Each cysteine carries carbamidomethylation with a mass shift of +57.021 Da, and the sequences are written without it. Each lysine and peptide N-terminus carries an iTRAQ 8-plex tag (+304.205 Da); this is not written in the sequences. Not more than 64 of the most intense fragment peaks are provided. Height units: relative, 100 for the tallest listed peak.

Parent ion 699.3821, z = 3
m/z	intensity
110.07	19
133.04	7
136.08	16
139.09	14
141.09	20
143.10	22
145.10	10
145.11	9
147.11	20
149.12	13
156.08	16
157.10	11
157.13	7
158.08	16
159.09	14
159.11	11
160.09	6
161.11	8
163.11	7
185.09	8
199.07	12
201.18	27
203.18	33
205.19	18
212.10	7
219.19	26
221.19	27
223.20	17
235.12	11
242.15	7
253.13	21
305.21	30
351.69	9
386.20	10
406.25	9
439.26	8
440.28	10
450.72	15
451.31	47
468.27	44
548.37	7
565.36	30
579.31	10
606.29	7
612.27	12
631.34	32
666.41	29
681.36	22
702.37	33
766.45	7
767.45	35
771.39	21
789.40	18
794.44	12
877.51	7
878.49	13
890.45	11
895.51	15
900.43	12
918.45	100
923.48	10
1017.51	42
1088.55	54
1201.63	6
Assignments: y1 at 451.31, y2 at 565.36, y3 at 666.41, y4 at 767.45, y5 at 895.51, b1 at 468.27, b2 at 631.34, b3 at 702.37, b4 at 789.40, b5 at 918.45, b6 at 1017.51, b7 at 1088.55, b8 at 1201.63, y5-NH3 at 878.49, y5-H2O^2+ at 439.26, b4-H2O at 771.39, b5-H2O at 900.43, a1 at 440.28, a5 at 890.45, IQ internal at 242.15, immonium Y at 136.08
Top hit: YYASEVAIQTTNK - very strong
Mods: only the fixed ones; Elemental formula: C80[13C]14H150N22[15N]2O29; Theoretical neutral mass: 2095.1411 Da; Precursor mass error: -7.9 ppm; Intensity explained: 49%; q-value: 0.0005; Neutral mass: 2095.124 Da; Order not fixed by the main ion series: none

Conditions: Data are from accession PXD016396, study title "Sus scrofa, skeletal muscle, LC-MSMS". Taxonomy: Sus scrofa domesticus. Experimental condition: run type: fraction series; strain: Duroc x Landrace x Large White crossbred; material: longissimus dorsi skeletal muscle; multiplexed diets: control (1.31% lysine), lysine deficiency (0.83% lysine), lysine rescue, pooled reference; fraction: 14. Proteolysis: trypsin. Tandem mass spectra were obtained on Orbitrap Fusion by means of HCD fragmentation.